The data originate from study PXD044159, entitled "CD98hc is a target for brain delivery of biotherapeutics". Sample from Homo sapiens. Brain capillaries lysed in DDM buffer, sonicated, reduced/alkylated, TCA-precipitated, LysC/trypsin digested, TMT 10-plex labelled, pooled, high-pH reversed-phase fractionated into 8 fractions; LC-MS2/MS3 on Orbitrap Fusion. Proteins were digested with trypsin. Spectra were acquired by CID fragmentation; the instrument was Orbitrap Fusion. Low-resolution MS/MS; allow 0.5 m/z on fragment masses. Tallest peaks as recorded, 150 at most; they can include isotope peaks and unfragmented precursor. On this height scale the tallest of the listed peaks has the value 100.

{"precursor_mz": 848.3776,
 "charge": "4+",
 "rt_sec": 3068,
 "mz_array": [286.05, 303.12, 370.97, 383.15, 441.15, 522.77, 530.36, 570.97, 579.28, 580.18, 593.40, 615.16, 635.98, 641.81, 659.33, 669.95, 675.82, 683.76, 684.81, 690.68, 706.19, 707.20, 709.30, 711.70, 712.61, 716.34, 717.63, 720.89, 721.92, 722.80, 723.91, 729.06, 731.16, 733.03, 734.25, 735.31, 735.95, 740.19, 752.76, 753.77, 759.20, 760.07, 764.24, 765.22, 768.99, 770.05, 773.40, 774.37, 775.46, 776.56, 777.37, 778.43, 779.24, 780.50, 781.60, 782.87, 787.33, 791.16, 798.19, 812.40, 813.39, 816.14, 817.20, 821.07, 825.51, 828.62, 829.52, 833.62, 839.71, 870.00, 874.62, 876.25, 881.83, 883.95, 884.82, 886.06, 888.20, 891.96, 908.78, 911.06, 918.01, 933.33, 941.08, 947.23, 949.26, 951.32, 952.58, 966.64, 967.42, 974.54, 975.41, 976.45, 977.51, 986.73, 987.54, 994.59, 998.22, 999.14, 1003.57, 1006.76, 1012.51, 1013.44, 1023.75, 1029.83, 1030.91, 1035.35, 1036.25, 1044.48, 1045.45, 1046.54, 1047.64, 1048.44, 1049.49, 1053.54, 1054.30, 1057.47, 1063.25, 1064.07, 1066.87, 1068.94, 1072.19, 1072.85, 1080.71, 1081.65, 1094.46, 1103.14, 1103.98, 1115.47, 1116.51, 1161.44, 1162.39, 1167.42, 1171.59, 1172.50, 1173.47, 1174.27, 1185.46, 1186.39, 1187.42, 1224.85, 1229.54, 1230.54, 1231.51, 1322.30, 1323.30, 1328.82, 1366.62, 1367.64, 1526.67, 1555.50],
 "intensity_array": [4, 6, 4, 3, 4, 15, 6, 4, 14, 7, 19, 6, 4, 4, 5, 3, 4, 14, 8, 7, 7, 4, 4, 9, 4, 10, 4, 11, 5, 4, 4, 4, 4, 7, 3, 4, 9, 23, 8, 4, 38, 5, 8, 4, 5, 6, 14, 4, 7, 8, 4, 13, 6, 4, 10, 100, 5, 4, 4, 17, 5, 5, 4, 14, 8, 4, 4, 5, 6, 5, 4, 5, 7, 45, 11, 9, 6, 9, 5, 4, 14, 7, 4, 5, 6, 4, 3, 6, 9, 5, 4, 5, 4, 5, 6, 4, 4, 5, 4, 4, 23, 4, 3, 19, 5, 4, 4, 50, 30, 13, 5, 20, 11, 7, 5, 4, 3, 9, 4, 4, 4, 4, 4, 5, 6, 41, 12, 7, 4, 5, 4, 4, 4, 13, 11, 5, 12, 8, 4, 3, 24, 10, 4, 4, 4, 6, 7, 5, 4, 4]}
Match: [TMT6plex]-GSGVGEC[Carbamidomethyl]GDHPC[Carbamidomethyl]LPNPC[Carbamidomethyl]HGGAPC[Carbamidomethyl]QNLEAGR selected as M+1
Posterior probability: 0.90
Explained intensity: 49%
Cleavages seen: 16 of 29
Residues whose order the peaks leave open: G1-V4, G5-E6, C7-G8, P11-L13, P14-N15, P22-C23, N25-E27, A28-R30
Interpreted peaks: b21+++ 782.87; y9 1044.48; b15++ 883.95; y20++ 1103.14; b20+++ 759.20; y9 M+1 1045.45; y12 1229.54; b17++ 1012.51; b19+++ 740.19; b9 1048.44; b10++ 593.40; y15++ 812.40; y9++ 522.77; y13++ 683.76; y17++ 918.01; y11 1172.50; b13++ 778.43; b10 1185.46; b9 M+1 1049.49; y21+++ 781.60; b6 716.34; y12 M+1 1230.54; y20+++ 735.95; b10 M+1 1186.39; y13 1366.62; b8 933.33; y10 1115.47; y3 303.12; b4 530.36; y7 787.33; y13 M+1 1367.64; y6 659.33; y14 1526.67; y10 M+1 1116.51